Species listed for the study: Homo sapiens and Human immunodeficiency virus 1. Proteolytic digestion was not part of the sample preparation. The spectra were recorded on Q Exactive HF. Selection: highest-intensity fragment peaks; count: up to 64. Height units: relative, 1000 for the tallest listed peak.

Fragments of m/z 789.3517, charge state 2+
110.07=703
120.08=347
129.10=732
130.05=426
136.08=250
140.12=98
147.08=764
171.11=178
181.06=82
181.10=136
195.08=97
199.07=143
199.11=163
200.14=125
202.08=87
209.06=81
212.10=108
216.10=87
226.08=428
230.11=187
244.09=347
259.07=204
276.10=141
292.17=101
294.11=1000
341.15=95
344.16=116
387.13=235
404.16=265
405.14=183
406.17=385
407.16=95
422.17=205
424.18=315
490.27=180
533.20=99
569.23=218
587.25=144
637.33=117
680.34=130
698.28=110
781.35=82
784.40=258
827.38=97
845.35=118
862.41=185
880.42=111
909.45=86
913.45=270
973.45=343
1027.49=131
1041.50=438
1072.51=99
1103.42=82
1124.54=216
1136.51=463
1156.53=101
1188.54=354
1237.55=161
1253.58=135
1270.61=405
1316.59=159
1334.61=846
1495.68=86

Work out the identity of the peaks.
ion	m/z
imm(F)	120.08
y1-NH3	130.05
imm(Y)	136.08
y1	147.08
internal PT-CO	171.11
internal PT-H2O	181.10
internal PT	199.11
internal NP	212.10
a2	216.10
b2-H2O	226.08
y2-CH4SO	230.11
b2	244.09
y2-H2O	276.10
internal YK	292.17
y2	294.11
b3	341.15
y3-H2O	404.16
y3-NH3	405.14
y3	422.17
b4-H2O	424.18
internal PTYK	490.27
y4-H2O	533.20
b5-H2O	587.25
internal PTYKF	637.33
y5	698.28
y6-CH4SO	781.35
internal PTYKFF	784.40
y6	845.35
b7-H2O	862.41
b7	880.42
y7-CH4SO	909.45
y7	973.45
b8	1027.49
y8-CH4SO	1072.51
y8	1136.51
b9	1156.53
y9	1237.55
y10-CH4SO	1270.61
y10-H2O	1316.59
y10	1334.61

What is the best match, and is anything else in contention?
ENPTYKFFEQM(ox)Q
Probability: 99%
Other contenders: none close

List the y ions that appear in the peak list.
y1, y2, y3, y5, y6, y7, y8, y9 and y10.

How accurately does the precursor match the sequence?
The theoretical m/z is 789.3507, which gives an error of +1.3 ppm.